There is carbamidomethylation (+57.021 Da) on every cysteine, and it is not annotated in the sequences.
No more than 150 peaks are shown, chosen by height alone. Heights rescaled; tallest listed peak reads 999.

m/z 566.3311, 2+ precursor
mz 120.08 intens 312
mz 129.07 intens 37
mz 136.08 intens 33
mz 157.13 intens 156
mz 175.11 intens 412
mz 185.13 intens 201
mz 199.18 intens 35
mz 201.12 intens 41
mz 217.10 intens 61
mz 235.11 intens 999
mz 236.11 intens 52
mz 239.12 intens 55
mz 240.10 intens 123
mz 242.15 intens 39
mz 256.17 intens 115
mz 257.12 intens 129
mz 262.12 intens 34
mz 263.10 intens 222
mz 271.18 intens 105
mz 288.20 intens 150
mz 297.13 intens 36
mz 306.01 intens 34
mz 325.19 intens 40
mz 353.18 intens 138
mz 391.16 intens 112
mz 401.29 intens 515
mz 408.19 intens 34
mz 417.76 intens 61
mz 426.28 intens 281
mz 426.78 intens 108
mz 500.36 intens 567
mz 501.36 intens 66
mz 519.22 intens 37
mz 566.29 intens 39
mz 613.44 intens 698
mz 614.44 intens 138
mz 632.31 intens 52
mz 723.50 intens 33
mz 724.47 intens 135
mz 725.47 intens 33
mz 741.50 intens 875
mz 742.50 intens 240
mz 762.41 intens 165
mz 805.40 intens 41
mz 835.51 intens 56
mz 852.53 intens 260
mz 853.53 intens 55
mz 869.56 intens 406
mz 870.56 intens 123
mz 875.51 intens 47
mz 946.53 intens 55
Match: DFQQLVIIR, probability 99%
Mods: none; Chemical formula: C52H86N14O14; Error: +2.5 ppm; Matched intensity: 72%; Protein: Pantothenate synthetase (panC, Q57F30); Protein's organism: Brucella abortus
Fragment annotation: a2 = 235.11; y6 = 741.50; y5 = 613.44; y4 = 500.36; y3 = 401.29; y7 = 869.56; Imm-F = 120.08; y7-NH3 = 852.53; y6 13C = 742.50; b2 = 263.10; y2 = 288.20; y5 13C = 614.44; y6-NH3 = 724.47; int QQ = 257.12; y7 13C = 870.56; b3 = 391.16; y2-NH3 = 271.18; y4 13C = 501.36; y7-NH3 13C = 853.53; b5 = 632.31; a2 13C = 236.11; int QL = 242.15; b4 = 519.22; y6-NH3 13C = 725.47

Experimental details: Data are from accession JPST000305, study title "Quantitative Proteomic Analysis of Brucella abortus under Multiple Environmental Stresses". organism=Brucella abortus. Sample conditions: strain: 104-M; material: cells. The enzyme used for digestion was trypsin. Tandem mass spectra were obtained on Q Exactive.